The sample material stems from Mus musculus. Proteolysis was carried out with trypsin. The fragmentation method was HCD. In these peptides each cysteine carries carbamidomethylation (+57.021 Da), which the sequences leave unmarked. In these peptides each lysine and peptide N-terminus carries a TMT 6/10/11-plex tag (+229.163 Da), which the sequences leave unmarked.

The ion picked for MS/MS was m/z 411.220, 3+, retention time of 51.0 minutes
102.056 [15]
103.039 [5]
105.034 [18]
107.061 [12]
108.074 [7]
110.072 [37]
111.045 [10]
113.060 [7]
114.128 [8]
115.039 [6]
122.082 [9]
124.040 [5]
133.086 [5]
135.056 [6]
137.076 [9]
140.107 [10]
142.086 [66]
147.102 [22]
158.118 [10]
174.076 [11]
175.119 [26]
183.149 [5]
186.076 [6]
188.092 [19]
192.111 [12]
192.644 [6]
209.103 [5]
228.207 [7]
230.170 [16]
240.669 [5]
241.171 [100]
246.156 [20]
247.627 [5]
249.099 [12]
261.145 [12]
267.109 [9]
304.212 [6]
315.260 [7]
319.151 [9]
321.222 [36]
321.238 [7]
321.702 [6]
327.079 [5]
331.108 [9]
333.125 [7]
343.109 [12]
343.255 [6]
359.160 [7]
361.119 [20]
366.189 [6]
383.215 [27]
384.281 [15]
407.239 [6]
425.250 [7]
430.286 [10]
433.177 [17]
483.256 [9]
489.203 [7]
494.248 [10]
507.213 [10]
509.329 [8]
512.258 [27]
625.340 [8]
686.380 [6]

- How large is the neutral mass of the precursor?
  (m/z − 1.00728) × 3 = 1230.638 Da.

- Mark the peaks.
  y1 175.12
y2 246.16
y3 383.22
y3^2 192.11
y4 512.26
y5 625.34
b1 343.26
y3-17 366.19
y4-18 494.25
y4-18^2 247.63
b3-98 509.33
a1 315.26
E immonium 102.06
H immonium 110.07
tag ion 230.17

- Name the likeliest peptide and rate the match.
  LS(ph)PLEHAR
Probability correct: 99%

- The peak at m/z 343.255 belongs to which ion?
  m/z 343.255, ion b1, the first residue (L), charge 1+.